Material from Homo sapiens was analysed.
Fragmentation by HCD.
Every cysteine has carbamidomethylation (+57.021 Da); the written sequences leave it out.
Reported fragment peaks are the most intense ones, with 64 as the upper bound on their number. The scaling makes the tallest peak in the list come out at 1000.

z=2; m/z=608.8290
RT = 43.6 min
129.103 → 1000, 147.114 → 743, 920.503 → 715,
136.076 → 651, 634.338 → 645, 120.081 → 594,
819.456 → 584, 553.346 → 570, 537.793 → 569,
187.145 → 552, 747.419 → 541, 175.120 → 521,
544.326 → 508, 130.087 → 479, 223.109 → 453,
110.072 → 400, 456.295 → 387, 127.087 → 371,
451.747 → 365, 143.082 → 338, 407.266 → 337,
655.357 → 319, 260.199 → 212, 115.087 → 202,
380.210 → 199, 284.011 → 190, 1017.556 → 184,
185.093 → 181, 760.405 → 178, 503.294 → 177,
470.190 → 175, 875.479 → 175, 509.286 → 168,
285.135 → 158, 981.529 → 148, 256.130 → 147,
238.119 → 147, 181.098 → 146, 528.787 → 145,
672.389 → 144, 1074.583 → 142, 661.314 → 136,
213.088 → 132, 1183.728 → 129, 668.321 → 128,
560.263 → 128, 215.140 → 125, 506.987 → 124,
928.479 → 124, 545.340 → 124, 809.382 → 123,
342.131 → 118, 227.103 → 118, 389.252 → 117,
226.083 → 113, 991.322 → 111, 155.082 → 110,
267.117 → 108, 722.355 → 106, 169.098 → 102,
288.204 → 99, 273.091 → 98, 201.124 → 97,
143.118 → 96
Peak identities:
ion	m/z
y1	147.11
y2	260.20
y3	407.27
y4	544.33
y5	672.39
y6	819.46
y7	920.50
y8	1017.56
y8²⁺	509.29
y9	1074.58
y9²⁺	537.79
b2	143.08
y1-H2O	129.10
y1-NH3	130.09
y5-NH3	655.36
y7-H2O²⁺	451.75
y9-H2O²⁺	528.79
a2	115.09
int. GP-CO	127.09
int. GP	155.08
int. GPT-H2O	238.12
int. GPT	256.13
int. HF	285.14
int. FQHF	560.26
imm H	110.07
imm F	120.08
Suggested sequence: AAGPTFQHFLK
P(correct): 99%
Alternatives: nothing close
Modifications: none; Molecular formula: C58H85N15O14; Calculated mass: 1215.6400 Da; Error: +2.8 ppm; Order not shown by the fragments: none